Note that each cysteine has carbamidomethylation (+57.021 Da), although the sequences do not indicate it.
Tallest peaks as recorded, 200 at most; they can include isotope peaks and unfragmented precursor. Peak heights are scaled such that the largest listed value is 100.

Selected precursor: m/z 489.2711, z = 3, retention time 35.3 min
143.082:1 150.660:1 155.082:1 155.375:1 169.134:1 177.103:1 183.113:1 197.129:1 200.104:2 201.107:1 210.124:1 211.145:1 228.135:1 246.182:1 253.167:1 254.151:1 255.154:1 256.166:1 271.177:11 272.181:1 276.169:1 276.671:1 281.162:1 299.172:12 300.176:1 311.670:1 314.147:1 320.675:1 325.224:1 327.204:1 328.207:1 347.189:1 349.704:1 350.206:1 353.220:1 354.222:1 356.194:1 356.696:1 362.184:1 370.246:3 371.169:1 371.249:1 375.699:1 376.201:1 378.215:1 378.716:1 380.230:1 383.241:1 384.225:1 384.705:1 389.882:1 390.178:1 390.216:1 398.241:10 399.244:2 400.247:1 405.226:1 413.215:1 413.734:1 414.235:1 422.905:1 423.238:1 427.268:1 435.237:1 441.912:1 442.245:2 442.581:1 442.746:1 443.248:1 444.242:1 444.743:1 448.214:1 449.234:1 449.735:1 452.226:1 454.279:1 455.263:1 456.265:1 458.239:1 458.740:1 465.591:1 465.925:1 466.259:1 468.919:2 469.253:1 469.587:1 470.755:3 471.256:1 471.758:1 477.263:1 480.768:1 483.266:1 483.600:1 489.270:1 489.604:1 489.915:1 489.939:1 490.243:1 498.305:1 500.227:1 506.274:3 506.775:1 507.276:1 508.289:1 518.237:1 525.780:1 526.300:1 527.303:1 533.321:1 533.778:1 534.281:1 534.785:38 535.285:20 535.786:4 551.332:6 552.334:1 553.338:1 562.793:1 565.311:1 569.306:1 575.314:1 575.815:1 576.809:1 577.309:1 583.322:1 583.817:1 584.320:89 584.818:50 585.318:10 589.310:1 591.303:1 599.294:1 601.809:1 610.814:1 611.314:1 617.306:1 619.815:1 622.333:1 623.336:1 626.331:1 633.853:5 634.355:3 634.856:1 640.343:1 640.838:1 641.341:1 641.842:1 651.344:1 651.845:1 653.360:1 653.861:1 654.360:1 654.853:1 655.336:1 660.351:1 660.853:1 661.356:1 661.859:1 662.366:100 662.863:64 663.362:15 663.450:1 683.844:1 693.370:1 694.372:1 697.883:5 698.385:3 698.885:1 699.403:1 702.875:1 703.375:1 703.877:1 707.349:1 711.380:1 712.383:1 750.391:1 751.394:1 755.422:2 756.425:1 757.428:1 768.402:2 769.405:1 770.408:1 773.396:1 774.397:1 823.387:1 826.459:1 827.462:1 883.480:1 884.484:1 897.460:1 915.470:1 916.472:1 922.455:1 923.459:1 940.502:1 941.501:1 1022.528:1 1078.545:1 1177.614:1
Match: AAGVVGAGGAGFPAHVK - 0.99
Mods: none
Formula: C66H104N20O18
Calculated mass: 1464.7837 Da
Precursor error: +5.3 ppm
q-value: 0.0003
Neutral mass: 1464.791 Da
Residues the ladder does not order: none
Annotation: 143.08 [b2] | 200.10 [b3] | 201.11 [b3 isotope] | 228.14 [int AGV] | 246.18 [y2] | 256.17 [int GVV] | 271.18 [a4] | 272.18 [a4 isotope] | 276.17 [y5++] | 276.67 [y5++ isotope] | 281.16 [b4-H2O] | 299.17 [b4] | 300.18 [b4 isotope] | 327.20 [int AGVV] | 328.21 [int AGVV isotope] | 349.70 [y6++] | 350.21 [y6++ isotope] | 370.25 [a5] | 371.25 [a5 isotope] | 378.22 [y7++] | 378.72 [y7++ isotope] | 380.23 [b5-H2O] | 383.24 [y3] | 398.24 [b5] | 399.24 [b5 isotope] | 400.25 [b5 2nd isotope] | 405.23 [int PAHV] | 413.73 [y8++] | 414.24 [y8++ isotope] | 422.91 [y14+++] | 423.24 [y14+++ isotope] | 427.27 [a6] | 441.91 [y15+++] | 442.25 [y9++] | 442.75 [y9++ isotope] | 443.25 [y9++ 2nd isotope] | 454.28 [y4] | 455.26 [b6] | 456.27 [b6 isotope] | 465.59 [y16+++] | 465.93 [y16+++ isotope] | 466.26 [y16+++ 2nd isotope] | 470.76 [y10++] | 471.26 [y10++ isotope] | 471.76 [y10++ 2nd isotope] | 483.27 [prec-H2O+++] | 483.60 [prec-H2O+++ isotope] | 489.27 [prec+++] | 498.31 [a7] | 506.27 [y11++] | 506.78 [y11++ isotope] | 507.28 [y11++ 2nd isotope] | 508.29 [b7-H2O] | 526.30 [b7] | 527.30 [b7 isotope] | 534.79 [y12++] | 535.29 [y12++ isotope] | 535.79 [y12++ 2nd isotope] | 551.33 [y5] | 552.33 [y5 isotope] | 553.34 [y5 2nd isotope] | 565.31 [b8-H2O] | 583.32 [b8] | 584.32 [y13++] | 584.82 [y13++ isotope] | 585.32 [y13++ 2nd isotope] | 601.81 [b15-H2O++] | 610.81 [b15++] | 611.31 [b15++ isotope] | 622.33 [b9-H2O] | 623.34 [b9-H2O isotope] | 633.85 [y14++] | 634.36 [y14++ isotope] | 634.86 [y14++ 2nd isotope] | 640.34 [b9] | 641.34 [b9 isotope] | 651.34 [b16-H2O++] | 651.85 [b16-H2O++ isotope] | 660.35 [b16++] | 660.85 [b16++ isotope] | 661.36 [b16++ 2nd isotope] | 661.86 [b16++ 3rd isotope] | 662.37 [y15++] | 662.86 [y15++ isotope] | 663.36 [y15++ 2nd isotope] | 693.37 [b10-H2O] | 694.37 [b10-H2O isotope] | 697.88 [y16++] | 698.39 [y16++ isotope] | 698.89 [y16++ 2nd isotope] | 711.38 [b10] | 712.38 [b10 isotope] | 750.39 [b11-H2O] | 751.39 [b11-H2O isotope] | 755.42 [y7] | 756.43 [y7 isotope] | 757.43 [y7 2nd isotope] | 768.40 [b11] | 769.41 [b11 isotope] | 770.41 [b11 2nd isotope] | 826.46 [y8] | 827.46 [y8 isotope] | 883.48 [y9] | 884.48 [y9 isotope] | 897.46 [b12-H2O] | 915.47 [b12] | 916.47 [b12 isotope] | 940.50 [y10] | 941.50 [y10 isotope]

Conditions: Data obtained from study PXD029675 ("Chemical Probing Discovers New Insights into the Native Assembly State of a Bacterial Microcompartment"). The sample under study is from Salmonella enterica subsp. enterica serovar Typhimurium str. LT2. Protein digestion was performed with trypsin. How were the spectra acquired? On Orbitrap Fusion Lumos, using CID.